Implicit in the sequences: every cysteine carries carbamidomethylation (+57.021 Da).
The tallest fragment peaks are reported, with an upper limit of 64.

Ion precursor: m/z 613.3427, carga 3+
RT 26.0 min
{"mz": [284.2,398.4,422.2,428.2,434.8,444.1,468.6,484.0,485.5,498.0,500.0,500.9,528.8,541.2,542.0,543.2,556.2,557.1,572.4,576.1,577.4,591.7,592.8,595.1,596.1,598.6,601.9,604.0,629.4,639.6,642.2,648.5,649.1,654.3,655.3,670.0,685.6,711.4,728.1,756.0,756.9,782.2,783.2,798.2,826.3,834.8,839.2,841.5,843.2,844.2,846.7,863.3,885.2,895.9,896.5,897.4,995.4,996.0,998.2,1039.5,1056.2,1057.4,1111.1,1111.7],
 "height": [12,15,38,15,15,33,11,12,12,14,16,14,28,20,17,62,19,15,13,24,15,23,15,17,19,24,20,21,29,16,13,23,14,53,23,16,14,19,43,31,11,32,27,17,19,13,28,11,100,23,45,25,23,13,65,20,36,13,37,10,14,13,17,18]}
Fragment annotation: 422.2 (y7^2) | 428.2 (b4) | 444.1 (y3) | 500.0 (y9^2) | 528.8 (y10^2) | 541.2 (b5) | 543.2 (y4) | 598.6 (b13^2) | 642.2 (y5) | 648.5 (b14^2) | 649.1 (y13^2) | 654.3 (b6) | 655.3 (b6 13C) | 711.4 (b7) | 756.0 (y6) | 756.9 (y6 13C) | 782.2 (b8) | 839.2 (b9) | 843.2 (y7) | 844.2 (y7 13C) | 846.7 (b17^2) | 896.5 (b10) | 897.4 (b10 13C) | 995.4 (b11) | 1056.2 (y10)
Proposed peptides:
- SRALIIGAGGVSNVVCHK, probability 0.99
Calculated mass: 1836.9992 Da
Mass error: +3.8 ppm
Intensity explained: 53%
Bonds covered: 13 of 17
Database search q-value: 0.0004
Protein: Carboxynorspermidine dehydrogenase (C8U37_12522, A0A2T5IAU4)
Protein positions: 2-19
Protein's organism: Trichococcus patagoniensis
Neutral mass: 1837.006 Da

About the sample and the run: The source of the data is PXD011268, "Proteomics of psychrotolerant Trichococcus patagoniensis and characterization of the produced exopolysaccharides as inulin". Sample organism: Trichococcus patagoniensis. Conditions of this sample: strain: DSM 18806T; material: cells; treatment: growth at 0 °C; extract: French press lysate, in-gel tryptic digest; fraction: gel slice b. The digestion used trypsin. Spectra were acquired by CID fragmentation; the instrument was LTQ Orbitrap. The fragment scans are low resolution (about ±0.5 m/z).